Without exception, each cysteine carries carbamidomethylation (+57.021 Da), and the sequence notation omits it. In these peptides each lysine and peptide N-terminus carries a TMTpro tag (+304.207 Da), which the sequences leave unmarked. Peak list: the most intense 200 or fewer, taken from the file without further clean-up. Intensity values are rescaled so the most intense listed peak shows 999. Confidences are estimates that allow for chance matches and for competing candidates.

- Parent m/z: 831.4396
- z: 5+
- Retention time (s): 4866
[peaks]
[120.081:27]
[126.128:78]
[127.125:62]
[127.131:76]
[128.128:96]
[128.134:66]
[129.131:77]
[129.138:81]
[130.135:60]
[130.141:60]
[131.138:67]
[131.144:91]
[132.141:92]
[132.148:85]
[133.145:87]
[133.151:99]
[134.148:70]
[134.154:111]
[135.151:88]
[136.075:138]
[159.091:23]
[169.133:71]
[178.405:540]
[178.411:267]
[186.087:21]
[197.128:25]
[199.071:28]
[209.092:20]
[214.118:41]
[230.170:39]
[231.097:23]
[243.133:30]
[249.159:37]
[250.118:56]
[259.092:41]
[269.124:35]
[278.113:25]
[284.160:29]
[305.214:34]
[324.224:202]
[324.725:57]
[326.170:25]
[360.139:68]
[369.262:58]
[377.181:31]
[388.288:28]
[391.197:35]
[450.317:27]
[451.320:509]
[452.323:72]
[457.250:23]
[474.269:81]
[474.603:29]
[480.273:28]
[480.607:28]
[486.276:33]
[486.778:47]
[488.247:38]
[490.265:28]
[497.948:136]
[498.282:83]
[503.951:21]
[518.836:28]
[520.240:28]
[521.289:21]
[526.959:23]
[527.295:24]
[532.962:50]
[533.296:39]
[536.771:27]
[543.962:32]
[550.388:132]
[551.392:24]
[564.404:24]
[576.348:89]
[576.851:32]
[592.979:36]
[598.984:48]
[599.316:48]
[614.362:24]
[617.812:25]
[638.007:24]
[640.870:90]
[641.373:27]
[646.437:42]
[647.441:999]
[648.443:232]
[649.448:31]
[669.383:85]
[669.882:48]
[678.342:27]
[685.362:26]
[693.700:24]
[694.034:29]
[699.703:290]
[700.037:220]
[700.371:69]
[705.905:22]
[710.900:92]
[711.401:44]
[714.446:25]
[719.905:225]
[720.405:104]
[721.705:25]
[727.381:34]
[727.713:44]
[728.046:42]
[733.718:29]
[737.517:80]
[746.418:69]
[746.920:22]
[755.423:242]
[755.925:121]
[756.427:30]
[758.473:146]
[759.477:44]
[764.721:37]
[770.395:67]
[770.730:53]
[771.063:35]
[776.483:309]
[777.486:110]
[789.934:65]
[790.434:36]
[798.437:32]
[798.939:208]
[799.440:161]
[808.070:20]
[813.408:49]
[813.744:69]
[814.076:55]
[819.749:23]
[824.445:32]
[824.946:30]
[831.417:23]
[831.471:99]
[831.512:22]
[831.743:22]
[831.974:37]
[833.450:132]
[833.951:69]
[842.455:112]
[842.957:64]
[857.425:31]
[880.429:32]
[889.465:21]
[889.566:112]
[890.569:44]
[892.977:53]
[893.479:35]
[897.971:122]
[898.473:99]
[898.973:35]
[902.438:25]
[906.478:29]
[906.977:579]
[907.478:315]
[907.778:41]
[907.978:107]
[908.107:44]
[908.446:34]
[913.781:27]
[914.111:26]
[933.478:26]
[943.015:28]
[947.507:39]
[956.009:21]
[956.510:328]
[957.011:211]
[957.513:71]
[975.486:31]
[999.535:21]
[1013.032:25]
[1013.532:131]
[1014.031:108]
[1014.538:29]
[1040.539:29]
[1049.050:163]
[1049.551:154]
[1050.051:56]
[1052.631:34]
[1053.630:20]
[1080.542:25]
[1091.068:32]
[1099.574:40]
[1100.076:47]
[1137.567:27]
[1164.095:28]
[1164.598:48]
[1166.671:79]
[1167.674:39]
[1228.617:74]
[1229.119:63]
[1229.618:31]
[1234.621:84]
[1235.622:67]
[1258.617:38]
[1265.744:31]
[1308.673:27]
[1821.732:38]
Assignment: KPTTDEGTASSEVNATEEMSTLVNYIEPVK, 99%
Elemental formula: C161[13C]21H297N37[15N]6O63S
Calculated monoisotopic mass: 4152.1606 Da
Precursor mass error: +0.3 ppm
Matched intensity: 70%
Bonds covered: 24 of 29
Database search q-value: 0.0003
From protein: 1-phosphatidylinositol 4,5-bisphosphate phosphodiesterase beta-3 (PLCB3, Q01970)
Species: Homo sapiens
Annotation: reporter (126.128) | reporter (127.125) | reporter (127.131) | reporter (128.128) | reporter (128.134) | reporter (129.131) | reporter (129.138) | reporter (130.135) | reporter (130.141) | reporter (131.138) | reporter (131.144) | reporter (132.141) | reporter (132.148) | reporter (133.145) | reporter (133.151) | reporter (134.148) | reporter (134.154) | reporter (135.151) | imm. Y (136.075) | PV-CO internal (169.133) | NA internal (186.087) | PV internal (197.128) | VN internal (214.118) | TE internal (231.097) | IE internal (243.133) | NY-CO internal (250.118) | EE internal (259.092) | NY internal (278.113) | cleaved tag (305.214) | y3^2 (324.224) | y3^2 isotope (324.725) | EPV internal (326.170) | TEE internal (360.139) | b1^2 (369.262) | VNY internal (377.181) | NYI internal (391.197) | y1 (451.320) | y1 isotope (452.323) | LVNY internal (490.265) | b4^2 (518.836) | NYIE internal (520.240) | y2 (550.388) | y2 isotope (551.392) | b5^2 (576.348) | b5^2 isotope (576.851) | b6^2 (640.870) | b6^2 isotope (641.373) | y3 (647.441) | y3 isotope (648.443) | y3 2nd isotope (649.448) | b7^2 (669.383) | b7^2 isotope (669.882) | b8-H2O^2 (710.900) | b8-H2O^2 isotope (711.401) | b8^2 (719.905) | b8^2 isotope (720.405) | b1 (737.517) | b9-H2O^2 (746.418) | b9-H2O^2 isotope (746.920) | b9^2 (755.423) | b9^2 isotope (755.925) | b9^2 2nd isotope (756.427) | y4-H2O (758.473) | y4-H2O isotope (759.477) | y4 (776.483) | y4 isotope (777.486) | b10-H2O^2 (789.934) | b10-H2O^2 isotope (790.434) | b10^2 (798.939) | b10^2 isotope (799.440) | b11-H2O^2 (833.450) | b11-H2O^2 isotope (833.951) | b11^2 (842.455) | b11^2 isotope (842.957) | y5 (889.566) | y5 isotope (890.569) | b12-H2O^2 (897.971) | b12-H2O^2 isotope (898.473) | b12-H2O^2 2nd isotope (898.973) | b12^2 (906.977) | b12^2 isotope (907.478) | b12^2 2nd isotope (907.978) | b13-H2O^2 (947.507) | b13^2 (956.510) | b13^2 isotope (957.011) | b13^2 2nd isotope (957.513) | b14^2 (1013.532) | b14^2 isotope (1014.031) | b14^2 2nd isotope (1014.538) | b15-NH3^2 (1040.539) | b15^2 (1049.050) | b15^2 isotope (1049.551) | b15^2 2nd isotope (1050.051) | y6 (1052.631) | y6 isotope (1053.630) | b16-NH3^2 (1091.068) | b16^2 (1099.574) | b16^2 isotope (1100.076) | b17^2 (1164.095) | b17^2 isotope (1164.598) | y7 (1166.671) | y7 isotope (1167.674) | b18^2 (1228.617) | b18^2 isotope (1229.119) | b18^2 2nd isotope (1229.618) | y8 (1265.744)

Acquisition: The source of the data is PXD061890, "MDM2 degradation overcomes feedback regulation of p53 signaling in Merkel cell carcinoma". Species: Homo sapiens. Proteins were digested with trypsin. Instrument and fragmentation method: Orbitrap Fusion Lumos, HCD.